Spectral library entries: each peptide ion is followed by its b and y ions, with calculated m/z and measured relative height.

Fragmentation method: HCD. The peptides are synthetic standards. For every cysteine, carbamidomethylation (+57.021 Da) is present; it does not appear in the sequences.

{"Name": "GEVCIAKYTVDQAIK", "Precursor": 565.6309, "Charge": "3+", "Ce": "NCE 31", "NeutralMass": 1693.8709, "peak_mz": [1136.63, 1065.59, 1022.50, 937.50, 921.45, 819.43, 774.44, 754.91, 705.38, 673.39, 630.29, 625.36, 574.32, 568.82, 533.30, 459.29, 331.23, 286.14, 260.20, 187.07, 147.11], "i": [12, 7, 3, 38, 7, 7, 35, 71, 100, 32, 3, 32, 39, 23, 17, 16, 6, 10, 10, 58, 21], "ion": ["y10", "y9", "b9", "y8", "b8", "y14^2", "y7", "y13^2", "y12^2", "y6", "b6", "y11^2", "y5", "y10^2", "y9^2", "y4", "y3", "b3", "y2", "b2", "y1"]}

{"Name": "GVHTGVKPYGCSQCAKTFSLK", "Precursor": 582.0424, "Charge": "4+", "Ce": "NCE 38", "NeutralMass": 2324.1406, "peak_mz": [1549.71, 1386.65, 1329.63, 1169.60, 1082.57, 954.51, 937.47, 823.89, 801.86, 794.48, 775.36, 766.34, 723.44, 693.83, 686.33, 679.39, 665.32, 622.30, 611.29, 595.34, 592.29, 585.30, 551.29, 549.59, 498.77, 494.30, 477.76, 452.23, 395.20, 347.23, 294.16, 276.15, 260.20, 157.10, 147.11], "i": [4, 14, 4, 11, 7, 27, 6, 29, 5, 23, 30, 9, 28, 35, 4, 7, 10, 7, 9, 61, 6, 12, 33, 8, 4, 25, 7, 32, 50, 33, 66, 82, 28, 11, 100], "ion": ["y13", "y12", "y11", "y10", "y9", "y8", "y16^2", "y14^2", "b15^2", "y7", "y13^2", "b14^2", "y6", "y12^2", "b13^2", "b7", "y11^2", "b12^2", "b17^3", "y5", "y15^3", "y10^2", "b6", "y14^3", "b10^2", "y4", "y8^2", "b5", "b4", "y3", "b3", "b6^2", "y2", "b2", "y1"]}

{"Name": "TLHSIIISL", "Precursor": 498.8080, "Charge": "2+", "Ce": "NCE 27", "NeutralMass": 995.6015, "peak_mz": [865.51, 778.48, 665.40, 552.31, 439.23, 433.26, 389.74, 352.20, 333.20, 332.22, 219.13, 132.10, 110.07], "i": [15, 45, 77, 26, 8, 6, 2, 6, 2, 6, 100, 34, 1], "ion": ["b8", "b7", "b6", "b5", "b4", "b8^2", "b7^2", "b3", "b6^2", "y3", "y2", "y1", "imm. H"]}

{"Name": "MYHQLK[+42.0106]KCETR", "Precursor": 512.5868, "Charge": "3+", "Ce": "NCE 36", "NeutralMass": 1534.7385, "peak_mz": [1104.58, 976.52, 863.44, 843.42, 702.86, 693.33, 673.31, 621.32, 565.24, 560.23, 552.80, 488.77, 432.22, 432.17, 405.21, 347.17, 295.11, 283.12, 276.17, 175.12], "i": [38, 48, 35, 2, 22, 71, 15, 71, 100, 19, 15, 11, 15, 27, 24, 9, 3, 6, 66, 29], "ion": ["y8", "y7", "y6", "b6", "y10^2", "y5", "b5", "y9^2", "y4", "b4", "y8^2", "y7^2", "y6^2", "b3", "y3", "y5^2", "b2", "y4^2", "y2", "y1"]}

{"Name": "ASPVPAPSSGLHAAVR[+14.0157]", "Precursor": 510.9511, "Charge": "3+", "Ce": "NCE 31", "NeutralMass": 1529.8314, "peak_mz": [1176.65, 1079.60, 1008.56, 911.51, 824.47, 737.44, 680.42, 638.36, 588.83, 567.34, 540.30, 504.78, 456.26, 430.28, 412.74, 359.24, 355.20, 284.17, 256.13, 189.13, 159.08], "i": [1, 2, 14, 5, 5, 4, 1, 2, 40, 7, 15, 100, 4, 4, 4, 2, 3, 2, 4, 2, 2], "ion": ["y12", "y11", "y10", "y9", "y8", "y7", "y6", "y13^2", "y12^2", "y5", "y11^2", "y10^2", "y9^2", "y4", "y8^2", "y3", "b4", "y5^2", "b3", "y1", "b2"]}

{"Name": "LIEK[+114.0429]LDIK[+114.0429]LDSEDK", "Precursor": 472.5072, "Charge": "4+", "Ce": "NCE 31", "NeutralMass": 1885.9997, "peak_mz": [1176.57, 948.46, 939.55, 830.92, 826.47, 766.40, 706.33, 645.33, 598.36, 593.24, 588.79, 531.28, 478.21, 474.74, 391.18, 356.22, 262.14, 239.61, 227.18, 147.11], "i": [6, 26, 4, 7, 11, 10, 100, 7, 7, 94, 10, 23, 55, 28, 12, 17, 40, 4, 46, 22], "ion": ["y9", "y7", "b7", "y12^2", "b6", "y11^2", "y6", "y10^2", "b4", "y5", "y9^2", "y8^2", "y4", "y7^2", "y3", "b5^2", "y2", "y4^2", "b2", "y1"]}

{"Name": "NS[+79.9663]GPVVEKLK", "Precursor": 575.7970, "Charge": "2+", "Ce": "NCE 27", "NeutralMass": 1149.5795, "peak_mz": [1004.48, 869.55, 812.52, 715.47, 616.40, 517.33, 435.28, 406.77, 388.29, 282.05, 260.20, 147.11], "i": [8, 45, 100, 21, 62, 49, 38, 25, 31, 24, 24, 45], "ion": ["b9", "y8", "y7", "y6", "y5", "y4", "y8^2", "y7^2", "y3", "b2", "y2", "y1"]}

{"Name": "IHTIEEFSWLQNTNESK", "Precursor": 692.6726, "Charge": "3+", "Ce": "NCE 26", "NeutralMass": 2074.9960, "peak_mz": [1384.69, 1256.63, 1206.57, 1143.55, 1119.54, 957.47, 933.46, 870.44, 820.38, 800.39, 723.37, 692.32, 628.82, 603.79, 594.32, 578.28, 572.28, 560.28, 479.24, 477.23, 467.24, 465.28, 435.72, 410.69, 363.19, 362.19, 352.20, 251.15, 234.14, 147.11], "i": [1, 8, 7, 27, 13, 47, 53, 25, 100, 1, 30, 89, 4, 2, 8, 20, 6, 12, 8, 12, 13, 5, 2, 8, 6, 2, 7, 13, 17, 6], "ion": ["b11", "b10", "y10", "b9", "y9", "b8", "y8", "b7", "y7", "b13^2", "b6", "y6", "b10^2", "y10^2", "b5", "y5", "b9^2", "y9^2", "b8^2", "y4", "y8^2", "b4", "b7^2", "y7^2", "y3", "b6^2", "b3", "b2", "y2", "y1"]}

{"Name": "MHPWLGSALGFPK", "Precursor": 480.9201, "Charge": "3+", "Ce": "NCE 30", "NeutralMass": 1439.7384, "peak_mz": [889.51, 880.41, 809.38, 776.43, 722.34, 719.41, 665.32, 632.38, 561.34, 552.24, 448.26, 391.23, 361.68, 333.17, 316.69, 281.17, 269.11, 244.17, 147.11], "i": [3, 16, 13, 33, 18, 15, 14, 24, 63, 19, 95, 12, 4, 3, 3, 9, 53, 100, 16], "ion": ["y9", "b8", "b7", "y8", "b6", "y7", "b5", "y6", "y5", "b4", "y4", "y3", "b6^2", "b5^2", "y6^2", "y5^2", "b2", "y2", "y1"]}

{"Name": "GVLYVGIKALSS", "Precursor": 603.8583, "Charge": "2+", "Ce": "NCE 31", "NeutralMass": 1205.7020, "peak_mz": [1101.67, 1050.62, 1014.63, 937.54, 901.55, 774.47, 702.42, 675.40, 618.38, 589.33, 532.31, 505.30, 433.24, 270.18, 193.08, 157.10, 106.05], "i": [2, 7, 11, 38, 16, 62, 6, 86, 10, 5, 9, 28, 34, 100, 29, 22, 8], "ion": ["b11", "y10", "b10", "y9", "b9", "y8", "b7", "y7", "y6", "b6", "b5", "y5", "b4", "b3", "y2", "b2", "y1"]}

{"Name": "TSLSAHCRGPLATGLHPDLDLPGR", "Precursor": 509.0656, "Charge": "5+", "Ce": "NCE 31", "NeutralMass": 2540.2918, "peak_mz": [1019.53, 882.47, 830.42, 785.42, 761.89, 747.38, 737.90, 718.37, 705.35, 700.68, 694.69, 681.36, 670.39, 662.34, 649.01, 645.84, 626.32, 624.64, 597.30, 595.32, 590.80, 557.30, 510.27, 442.28, 441.74, 329.19, 232.14, 189.09, 175.12, 165.10], "i": [3, 57, 8, 24, 9, 48, 6, 19, 9, 32, 23, 13, 23, 5, 19, 15, 9, 14, 3, 9, 7, 17, 12, 25, 54, 100, 14, 18, 20, 24], "ion": ["y9", "y8", "b16^2", "y7", "b15^2", "y21^3", "y14^2", "y20^3", "b14^2", "b20^3", "y19^3", "y13^2", "y6", "b19^3", "y18^3", "y12^2", "b12^2", "b18^3", "b6", "y11^2", "b11^2", "y5", "y9^2", "y4", "y8^2", "y3", "y2", "b2", "y1", "y3^2"]}